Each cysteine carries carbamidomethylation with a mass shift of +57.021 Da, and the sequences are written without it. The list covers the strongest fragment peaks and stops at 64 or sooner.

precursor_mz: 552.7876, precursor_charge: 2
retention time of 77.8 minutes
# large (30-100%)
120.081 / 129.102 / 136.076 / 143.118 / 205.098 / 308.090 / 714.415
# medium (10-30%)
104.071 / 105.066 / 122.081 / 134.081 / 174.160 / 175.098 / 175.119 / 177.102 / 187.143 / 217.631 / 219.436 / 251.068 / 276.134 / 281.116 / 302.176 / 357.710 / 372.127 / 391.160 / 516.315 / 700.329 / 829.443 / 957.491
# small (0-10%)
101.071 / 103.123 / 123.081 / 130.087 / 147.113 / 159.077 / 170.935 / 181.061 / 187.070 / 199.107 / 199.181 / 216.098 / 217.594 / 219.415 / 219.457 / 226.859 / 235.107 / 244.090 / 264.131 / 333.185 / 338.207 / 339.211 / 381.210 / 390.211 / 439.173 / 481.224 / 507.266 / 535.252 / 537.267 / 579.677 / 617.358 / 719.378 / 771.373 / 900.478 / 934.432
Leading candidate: FGADPTLLDR, probability 99%
Mods: none | Chemical formula: C49H77N13O16 | Calculated monoisotopic mass: 1103.5611 Da | Share of listed intensity explained: 37% | Cleavages seen: 7 of 9 | Observed mass: 1103.561 Da
Marked peaks: {"120.081": "immonium F", "175.119": "y1", "177.102": "a2", "205.098": "b2", "276.134": "b3", "357.710": "y6^2", "391.160": "b4", "516.315": "y4", "617.358": "y5", "714.415": "y6", "829.443": "y7", "900.478": "y8", "957.491": "y9"}

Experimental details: The biological material was derived from Homo sapiens. Sample conditions: material: induced regulatory CD4+ T cells; treatment: UV crosslinking; extract: oligo-dT RNA interactome capture eluate, RNase treated. Protease used: trypsin. Mass spectrometer: Q Exactive HF. Fragmentation method: HCD.